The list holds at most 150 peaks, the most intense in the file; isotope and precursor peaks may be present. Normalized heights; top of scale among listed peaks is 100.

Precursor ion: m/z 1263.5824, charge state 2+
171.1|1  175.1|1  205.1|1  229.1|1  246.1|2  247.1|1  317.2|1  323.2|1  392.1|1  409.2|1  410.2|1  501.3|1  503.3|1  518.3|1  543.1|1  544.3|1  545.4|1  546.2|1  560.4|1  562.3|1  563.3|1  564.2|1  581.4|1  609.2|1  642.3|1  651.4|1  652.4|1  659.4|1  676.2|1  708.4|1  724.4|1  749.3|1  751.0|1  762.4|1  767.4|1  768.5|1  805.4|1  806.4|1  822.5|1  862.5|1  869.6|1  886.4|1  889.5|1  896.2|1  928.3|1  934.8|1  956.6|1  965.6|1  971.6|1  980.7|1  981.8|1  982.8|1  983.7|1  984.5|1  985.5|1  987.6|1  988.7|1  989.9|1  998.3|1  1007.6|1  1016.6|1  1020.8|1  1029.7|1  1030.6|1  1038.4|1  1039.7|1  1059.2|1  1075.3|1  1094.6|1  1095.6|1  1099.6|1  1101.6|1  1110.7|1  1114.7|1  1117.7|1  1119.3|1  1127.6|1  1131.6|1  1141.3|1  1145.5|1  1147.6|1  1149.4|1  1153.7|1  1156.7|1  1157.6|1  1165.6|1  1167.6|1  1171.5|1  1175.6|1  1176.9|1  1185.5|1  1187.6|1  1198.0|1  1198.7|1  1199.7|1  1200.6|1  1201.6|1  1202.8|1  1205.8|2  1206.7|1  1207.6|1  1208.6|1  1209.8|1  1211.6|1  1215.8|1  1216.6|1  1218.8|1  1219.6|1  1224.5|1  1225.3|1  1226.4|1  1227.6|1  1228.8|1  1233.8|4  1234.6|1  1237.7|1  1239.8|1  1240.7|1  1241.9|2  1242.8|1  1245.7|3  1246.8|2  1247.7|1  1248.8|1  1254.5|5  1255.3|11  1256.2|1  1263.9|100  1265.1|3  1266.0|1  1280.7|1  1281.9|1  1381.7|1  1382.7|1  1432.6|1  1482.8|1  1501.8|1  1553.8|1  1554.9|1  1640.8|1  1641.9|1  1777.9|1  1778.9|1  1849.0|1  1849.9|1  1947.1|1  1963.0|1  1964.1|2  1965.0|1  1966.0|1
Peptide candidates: unidentified
Observed mass: 2525.150 Da

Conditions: The sample derives from Trypanosoma brucei. Experimental condition: strain: procyclic form 29-13; material: mitochondrial extract; extract: streptavidin pulldown of biotinylated proteins; genotype: RESC6-TurboID, RESC14 RNAi. Proteolysis: trypsin. Fragment spectra were generated by HCD and measured on Orbitrap Fusion Lumos. Fragment masses are of low resolution, good to about 0.5 m/z.